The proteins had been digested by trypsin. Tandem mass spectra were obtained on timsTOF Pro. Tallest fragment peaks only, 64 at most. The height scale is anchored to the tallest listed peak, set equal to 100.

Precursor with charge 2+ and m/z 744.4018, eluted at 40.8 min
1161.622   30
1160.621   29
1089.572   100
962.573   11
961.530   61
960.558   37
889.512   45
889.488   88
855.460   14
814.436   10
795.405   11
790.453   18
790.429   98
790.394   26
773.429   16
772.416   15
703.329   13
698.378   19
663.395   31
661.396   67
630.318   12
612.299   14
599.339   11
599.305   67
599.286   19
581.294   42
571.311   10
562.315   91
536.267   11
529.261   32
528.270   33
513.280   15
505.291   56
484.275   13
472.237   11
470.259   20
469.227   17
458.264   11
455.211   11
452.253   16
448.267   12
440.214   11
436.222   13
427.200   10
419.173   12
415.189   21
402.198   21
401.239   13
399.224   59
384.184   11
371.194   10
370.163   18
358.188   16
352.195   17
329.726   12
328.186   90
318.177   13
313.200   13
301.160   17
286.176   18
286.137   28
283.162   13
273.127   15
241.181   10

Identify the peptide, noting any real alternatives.
DVLAEAVEVGGSTLK - confident

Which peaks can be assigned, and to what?
505.291 is y5, 562.315 is y6, 661.396 is y7, 790.429 is y8, 889.488 is y9, 1089.572 is y11, 1160.621 is y12, 328.186 is b3, 399.224 is b4, 528.270 is b5, 599.305 is b6, 698.378 is b7, 772.416 is y8-H2O, 581.294 is b6-H2O, 571.311 is a6, 286.137 is EVG internal, 371.194 is AEAV internal, 1161.622 is y12 isotope

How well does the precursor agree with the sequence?
The calculated value is m/z 744.4012, and the resulting error is +0.8 ppm.

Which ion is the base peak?
m/z 1089.572 is labelled y11, which refers to the last 11 residues (EAVEVGGSTLK), charge 1+.